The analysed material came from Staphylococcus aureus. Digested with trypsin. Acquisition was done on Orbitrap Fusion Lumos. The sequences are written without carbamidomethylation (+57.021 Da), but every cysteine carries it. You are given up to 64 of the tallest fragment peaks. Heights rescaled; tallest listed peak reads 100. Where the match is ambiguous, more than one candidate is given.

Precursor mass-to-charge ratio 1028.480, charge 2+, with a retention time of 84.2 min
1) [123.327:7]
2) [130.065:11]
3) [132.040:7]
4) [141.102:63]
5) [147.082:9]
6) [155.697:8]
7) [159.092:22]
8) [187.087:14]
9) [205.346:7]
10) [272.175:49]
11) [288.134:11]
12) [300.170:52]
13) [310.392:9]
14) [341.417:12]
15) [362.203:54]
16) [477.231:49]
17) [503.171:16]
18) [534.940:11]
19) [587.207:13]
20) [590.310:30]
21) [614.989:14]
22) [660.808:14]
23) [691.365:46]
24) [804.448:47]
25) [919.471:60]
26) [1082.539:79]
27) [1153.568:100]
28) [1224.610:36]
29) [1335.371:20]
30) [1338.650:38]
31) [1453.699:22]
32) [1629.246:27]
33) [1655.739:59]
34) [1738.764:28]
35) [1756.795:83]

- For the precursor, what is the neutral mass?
  First m/z − 1.00728, then × 2: 2054.945 Da.

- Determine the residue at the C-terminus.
  Lysine, symbol K.

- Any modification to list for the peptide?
  Nope.

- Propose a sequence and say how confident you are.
    IWTSDDNAAYDLTLDGSAK (confidence 99%)

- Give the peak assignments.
  W immonium	159.092
a2	272.175
internal-WT	288.134
b2	300.170
y4	362.203
y5	477.231
y6	590.310
y7	691.365
y8	804.448
y9	919.471
y10	1082.539
y11	1153.568
y12	1224.610
y13	1338.650
y14	1453.699
y16	1655.739
y17-H2O	1738.764
y17	1756.795

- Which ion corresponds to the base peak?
  The peak at m/z 1153.568 belongs to y11, i.e. the last 11 residues (AYDLTLDGSAK), charge 1+.

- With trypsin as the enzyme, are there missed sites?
  None present.